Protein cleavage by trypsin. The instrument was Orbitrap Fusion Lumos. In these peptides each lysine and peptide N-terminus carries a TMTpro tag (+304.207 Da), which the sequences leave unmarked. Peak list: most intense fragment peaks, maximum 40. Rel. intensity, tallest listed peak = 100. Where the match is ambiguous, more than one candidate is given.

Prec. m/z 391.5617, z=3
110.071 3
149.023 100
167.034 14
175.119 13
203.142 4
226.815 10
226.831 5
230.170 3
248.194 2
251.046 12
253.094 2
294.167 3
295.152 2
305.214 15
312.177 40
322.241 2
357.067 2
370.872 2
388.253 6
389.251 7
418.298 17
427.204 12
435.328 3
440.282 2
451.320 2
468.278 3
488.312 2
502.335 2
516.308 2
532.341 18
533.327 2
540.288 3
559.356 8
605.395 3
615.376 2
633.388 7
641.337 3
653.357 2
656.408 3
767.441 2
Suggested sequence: LNTIN[Deamidated]HR
Estimated probability: 99%
Chemical formula: C44[13C]7H86N14[15N]2O15; Matched intensity: 41%; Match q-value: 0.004; Order not fixed by the main ion series: none
Peak assignments: y2 = 312.177 | b2 = 532.341 | b1 = 418.298 | cleaved tag = 305.214 | y1 = 175.119 | y3 = 427.204 | b3 = 633.388 | y2-H2O = 294.167 | a3 = 605.395 | y4 = 540.288 | imm(H) = 110.071 | y5 = 641.337 | b3-H2O = 615.376 | y2-NH3 = 295.152